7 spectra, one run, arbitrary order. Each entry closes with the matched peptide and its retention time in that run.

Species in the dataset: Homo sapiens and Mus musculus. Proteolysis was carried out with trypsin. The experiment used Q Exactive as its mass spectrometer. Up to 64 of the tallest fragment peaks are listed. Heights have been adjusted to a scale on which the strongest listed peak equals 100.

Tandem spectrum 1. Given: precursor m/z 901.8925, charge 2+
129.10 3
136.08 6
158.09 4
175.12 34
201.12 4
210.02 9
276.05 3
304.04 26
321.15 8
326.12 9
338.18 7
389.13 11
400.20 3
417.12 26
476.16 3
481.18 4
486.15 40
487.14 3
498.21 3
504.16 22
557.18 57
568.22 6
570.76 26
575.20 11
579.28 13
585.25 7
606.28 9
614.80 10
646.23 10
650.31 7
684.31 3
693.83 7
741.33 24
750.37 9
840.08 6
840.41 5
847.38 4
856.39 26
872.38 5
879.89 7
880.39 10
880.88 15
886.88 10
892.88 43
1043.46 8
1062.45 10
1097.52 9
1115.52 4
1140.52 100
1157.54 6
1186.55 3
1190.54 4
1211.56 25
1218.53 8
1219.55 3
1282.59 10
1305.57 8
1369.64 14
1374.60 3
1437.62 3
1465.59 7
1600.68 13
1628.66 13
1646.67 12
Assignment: C[Pyro-carbamidomethyl]C[Carbamidomethyl]ISAAPYRGVSC[Carbamidomethyl]YR (prob. 0.90)
Peak assignments: 136.08 -> imm Y; 158.09 -> y1-NH3; 175.12 -> y1; 201.12 -> IS internal; 276.05 -> a2; 304.04 -> b2; 321.15 -> y2-NH3; 338.18 -> y2; 389.13 -> a3; 417.12 -> b3; 476.16 -> a4; 481.18 -> y3-NH3; 486.15 -> b4-H2O; 498.21 -> y3; 504.16 -> b4; 557.18 -> b5-H2O; 568.22 -> y4-NH3; 570.76 -> y9-NH3(2+); 575.20 -> b5; 579.28 -> y9(2+); 585.25 -> y4; 606.28 -> y10-NH3(2+); 614.80 -> y10(2+); 646.23 -> b6; 650.31 -> y11(2+); 684.31 -> y5; 693.83 -> y12(2+); 741.33 -> y6; 750.37 -> y13(2+); 880.39 -> y7-NH3; 892.88 -> prec-H2O(2+); 1043.46 -> y8-NH3; 1062.45 -> b9; 1140.52 -> y9-NH3; 1157.54 -> y9; 1190.54 -> a11; 1211.56 -> y10-NH3; 1218.53 -> b11; 1282.59 -> y11-NH3; 1305.57 -> b12; 1369.64 -> y12-NH3; 1465.59 -> b13; 1628.66 -> b14
Retention time: 102.1 min

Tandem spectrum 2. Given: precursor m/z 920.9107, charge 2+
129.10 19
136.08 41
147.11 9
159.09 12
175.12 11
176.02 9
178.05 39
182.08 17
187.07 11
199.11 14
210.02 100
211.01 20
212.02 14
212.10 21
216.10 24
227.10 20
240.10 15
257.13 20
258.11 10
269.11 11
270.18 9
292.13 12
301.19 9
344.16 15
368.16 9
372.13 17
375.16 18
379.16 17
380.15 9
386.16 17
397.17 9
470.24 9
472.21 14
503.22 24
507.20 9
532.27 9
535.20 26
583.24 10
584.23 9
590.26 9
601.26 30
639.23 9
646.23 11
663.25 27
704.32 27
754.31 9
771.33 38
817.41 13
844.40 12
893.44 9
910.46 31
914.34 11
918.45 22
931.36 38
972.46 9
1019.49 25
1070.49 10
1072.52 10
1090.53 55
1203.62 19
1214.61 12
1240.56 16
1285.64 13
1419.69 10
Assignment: SQQQEPLVC[Carbamidomethyl]PNYQSY (prob. 0.99)
Peak assignments: 136.08 -> imm Y; 182.08 -> y1; 216.10 -> b2; 269.11 -> y2; 344.16 -> b3; 368.16 -> QQE-H2O internal; 372.13 -> C[Carbamidomethyl]PN internal; 375.16 -> PNY internal; 379.16 -> y3-H2O; 380.15 -> y3-NH3; 386.16 -> QQE internal; 397.17 -> y3; 470.24 -> PLVC[Carbamidomethyl] internal; 472.21 -> b4; 503.22 -> PNYQ internal; 535.20 -> C[Carbamidomethyl]PNY internal; 583.24 -> b5-H2O; 584.23 -> b5-NH3; 590.26 -> PNYQS internal; 601.26 -> b5; 771.33 -> y6; 910.46 -> b8; 931.36 -> y7; 1070.49 -> b9; 1240.56 -> y10
Retention time: 107.9 min

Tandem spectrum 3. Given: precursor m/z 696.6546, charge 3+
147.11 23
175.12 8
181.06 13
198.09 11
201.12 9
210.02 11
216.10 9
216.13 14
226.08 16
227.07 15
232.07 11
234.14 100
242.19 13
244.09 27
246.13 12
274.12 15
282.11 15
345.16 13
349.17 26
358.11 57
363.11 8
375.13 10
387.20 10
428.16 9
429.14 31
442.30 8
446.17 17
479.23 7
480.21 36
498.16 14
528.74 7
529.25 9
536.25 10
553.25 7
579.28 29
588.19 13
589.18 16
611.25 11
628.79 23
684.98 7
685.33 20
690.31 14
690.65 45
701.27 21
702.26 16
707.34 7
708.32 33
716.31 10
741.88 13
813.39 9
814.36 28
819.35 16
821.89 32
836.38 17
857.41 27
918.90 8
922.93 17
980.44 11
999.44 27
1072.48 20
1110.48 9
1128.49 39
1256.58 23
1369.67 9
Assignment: QDMAC[Carbamidomethyl]LLKEYQEVMN[Deamidated]SK (prob. 0.99)
Peak assignments: 147.11 -> y1; 216.10 -> a2; 216.13 -> y2-H2O; 226.08 -> b2-H2O; 227.07 -> b2-NH3; 232.07 -> AC[Carbamidomethyl] internal; 234.14 -> y2; 242.19 -> LK internal; 244.09 -> b2; 246.13 -> C[Carbamidomethyl]L-CO internal; 274.12 -> C[Carbamidomethyl]L internal; 345.16 -> AC[Carbamidomethyl]L internal; 349.17 -> y3; 358.11 -> b3-NH3; 363.11 -> MAC[Carbamidomethyl] internal; 375.13 -> b3; 387.20 -> C[Carbamidomethyl]LL internal; 428.16 -> b4-H2O; 429.14 -> b4-NH3; 446.17 -> b4; 480.21 -> y4; 536.25 -> b9-H2O(2+); 579.28 -> y5; 588.19 -> b5-H2O; 589.18 -> b5-NH3; 628.79 -> y10(2+); 685.33 -> y11(2+); 690.31 -> y6-H2O; 690.65 -> prec-H2O(3+); 701.27 -> b6-H2O; 702.26 -> b6-NH3; 708.32 -> y6; 741.88 -> y12(2+); 813.39 -> y13-NH3(2+); 814.36 -> b7-H2O; 819.35 -> y7-NH3; 821.89 -> y13(2+); 836.38 -> y7; 857.41 -> y14(2+); 918.90 -> b15-H2O(2+); 922.93 -> y15(2+); 980.44 -> y16(2+); 999.44 -> y8; 1072.48 -> b9-NH3; 1110.48 -> y9-H2O; 1128.49 -> y9; 1256.58 -> y10; 1369.67 -> y11
Retention time: 134.7 min

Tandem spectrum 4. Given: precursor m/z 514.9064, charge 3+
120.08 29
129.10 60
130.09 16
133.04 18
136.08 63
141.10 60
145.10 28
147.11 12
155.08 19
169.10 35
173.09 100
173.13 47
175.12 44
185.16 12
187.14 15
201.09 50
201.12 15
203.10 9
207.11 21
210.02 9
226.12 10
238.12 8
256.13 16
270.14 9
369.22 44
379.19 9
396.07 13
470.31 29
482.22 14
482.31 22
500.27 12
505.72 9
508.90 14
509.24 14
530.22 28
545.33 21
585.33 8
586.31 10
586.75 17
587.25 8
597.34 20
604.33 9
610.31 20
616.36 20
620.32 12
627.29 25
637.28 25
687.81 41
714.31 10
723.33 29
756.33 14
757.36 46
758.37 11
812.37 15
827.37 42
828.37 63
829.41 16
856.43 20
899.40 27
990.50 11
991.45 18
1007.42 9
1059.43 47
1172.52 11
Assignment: PATTIC[Carbamidomethyl]SSDKFC[Carbamidomethyl]R (prob. 0.99)
Peak assignments: 120.08 -> imm F; 133.04 -> imm C(cam); 141.10 -> a2; 169.10 -> b2; 175.12 -> y1; 270.14 -> b3; 482.22 -> y3; 508.90 -> prec-H2O(3+); 509.24 -> prec-H2O(3+) iso1; 530.22 -> y8(2+); 610.31 -> y4; 637.28 -> y10(2+); 687.81 -> y11(2+); 723.33 -> y12(2+); 812.37 -> y6; 899.40 -> y7; 1059.43 -> y8; 1172.52 -> y9
Retention time: 58.2 min

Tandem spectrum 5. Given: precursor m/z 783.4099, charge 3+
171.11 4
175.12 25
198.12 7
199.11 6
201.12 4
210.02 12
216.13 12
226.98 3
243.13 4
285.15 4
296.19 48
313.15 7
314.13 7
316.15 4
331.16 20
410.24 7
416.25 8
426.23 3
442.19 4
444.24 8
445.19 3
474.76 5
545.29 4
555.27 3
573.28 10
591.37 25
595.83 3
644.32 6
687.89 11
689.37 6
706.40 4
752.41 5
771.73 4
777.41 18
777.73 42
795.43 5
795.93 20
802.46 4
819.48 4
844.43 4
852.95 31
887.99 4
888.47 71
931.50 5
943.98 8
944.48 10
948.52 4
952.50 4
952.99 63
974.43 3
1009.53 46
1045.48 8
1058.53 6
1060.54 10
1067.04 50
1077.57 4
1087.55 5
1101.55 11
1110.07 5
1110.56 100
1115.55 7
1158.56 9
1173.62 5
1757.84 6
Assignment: KSDLEANSEALIQ[Deamidated]EIDFLRR (prob. 0.99)
Peak assignments: 175.12 -> y1; 198.12 -> b2-H2O; 199.11 -> b2-NH3; 216.13 -> b2; 243.13 -> LE internal; 296.19 -> y4(2+); 313.15 -> b3-H2O; 314.13 -> b3-NH3; 316.15 -> SDL internal; 331.16 -> b3; 410.24 -> y6(2+); 416.25 -> a4; 426.23 -> b4-H2O; 444.24 -> b4; 445.19 -> SDLE internal; 474.76 -> y7(2+); 545.29 -> a5; 555.27 -> b5-H2O; 573.28 -> b5; 591.37 -> y4; 595.83 -> y9(2+); 644.32 -> b6; 687.89 -> y11(2+); 689.37 -> y5-NH3; 706.40 -> y5; 752.41 -> y12(2+); 777.41 -> prec-H2O(3+); 777.73 -> prec-NH3(3+); 795.93 -> y13(2+); 802.46 -> y6-NH3; 819.48 -> y6; 844.43 -> y14-NH3(2+); 852.95 -> y14(2+); 888.47 -> y15(2+); 931.50 -> y7-NH3; 943.98 -> y16-H2O(2+); 944.48 -> y16-NH3(2+); 948.52 -> y7; 952.99 -> y16(2+); 974.43 -> b9; 1009.53 -> y17(2+); 1045.48 -> b10; 1058.53 -> y18-NH3(2+); 1060.54 -> y8-NH3; 1067.04 -> y18(2+); 1077.57 -> y8; 1087.55 -> b19(2+); 1101.55 -> y19-H2O(2+); 1110.56 -> y19(2+); 1158.56 -> b11; 1173.62 -> y9-NH3; 1757.84 -> b16
Retention time: 135.7 min

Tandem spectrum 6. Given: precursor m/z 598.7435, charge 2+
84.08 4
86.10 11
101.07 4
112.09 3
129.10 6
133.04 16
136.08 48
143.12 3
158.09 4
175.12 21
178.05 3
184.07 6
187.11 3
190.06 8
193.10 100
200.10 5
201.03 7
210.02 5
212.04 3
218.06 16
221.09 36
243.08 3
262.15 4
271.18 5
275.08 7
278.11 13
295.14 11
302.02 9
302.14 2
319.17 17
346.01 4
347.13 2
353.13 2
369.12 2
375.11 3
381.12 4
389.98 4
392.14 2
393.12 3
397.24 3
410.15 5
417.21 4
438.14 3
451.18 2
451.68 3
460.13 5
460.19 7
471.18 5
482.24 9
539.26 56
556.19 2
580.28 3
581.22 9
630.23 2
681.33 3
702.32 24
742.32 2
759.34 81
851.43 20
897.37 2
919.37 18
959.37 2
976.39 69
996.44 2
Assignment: GYGYGC[Carbamidomethyl]GYGSR (prob. 0.99)
Peak assignments: 112.09 -> imm R-NH3; 133.04 -> imm C(cam); 136.08 -> imm Y; 158.09 -> y1-NH3; 175.12 -> y1; 190.06 -> GC[Carbamidomethyl]-CO internal; 193.10 -> a2; 218.06 -> GC[Carbamidomethyl] internal; 221.09 -> b2; 262.15 -> y2; 275.08 -> GC[Carbamidomethyl]G internal; 278.11 -> b3; 302.14 -> y3-NH3; 319.17 -> y3; 381.12 -> YGC[Carbamidomethyl] internal; 438.14 -> GYGC[Carbamidomethyl] internal; 451.18 -> y8-H2O(2+); 451.68 -> y8-NH3(2+); 460.19 -> y8(2+); 482.24 -> y4; 539.26 -> y5; 919.37 -> y8; 959.37 -> y9-NH3; 976.39 -> y9
Retention time: 61.4 min

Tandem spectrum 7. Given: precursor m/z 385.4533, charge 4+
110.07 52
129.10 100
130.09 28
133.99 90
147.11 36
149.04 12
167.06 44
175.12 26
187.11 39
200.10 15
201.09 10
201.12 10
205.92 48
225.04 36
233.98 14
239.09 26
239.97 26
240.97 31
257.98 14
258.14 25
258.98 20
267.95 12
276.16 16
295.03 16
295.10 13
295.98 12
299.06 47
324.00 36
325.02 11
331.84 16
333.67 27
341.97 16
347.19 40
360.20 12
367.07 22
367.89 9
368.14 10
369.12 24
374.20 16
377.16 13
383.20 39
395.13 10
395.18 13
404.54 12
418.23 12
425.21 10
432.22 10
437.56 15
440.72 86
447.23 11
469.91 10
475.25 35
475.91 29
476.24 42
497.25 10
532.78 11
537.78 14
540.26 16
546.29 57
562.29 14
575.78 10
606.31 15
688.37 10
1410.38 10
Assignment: IDVHRKEN[Deamidated]AGAAEK (prob. 0.85) or IDVHR[Deamidated]KENAGAAEK (prob. 0.10)
Positional isomers that this scan does not fully resolve.
Peak assignments, assuming the first: 110.07 -> imm H; 129.10 -> y1-H2O; 130.09 -> y1-NH3; 147.11 -> y1; 200.10 -> AGA internal; 201.12 -> a2; 258.14 -> y2-H2O; 276.16 -> y2; 331.84 -> b8(3+); 347.19 -> y3; 404.54 -> y11(3+); 418.23 -> y4; 437.56 -> y12(3+); 447.23 -> b4-H2O; 475.25 -> y5; 475.91 -> y13(3+); 476.24 -> y13(3+) iso1; 497.25 -> b8(2+); 532.78 -> b9(2+); 537.78 -> y10(2+); 546.29 -> y6; 606.31 -> y11(2+)
Retention time: 28.9 min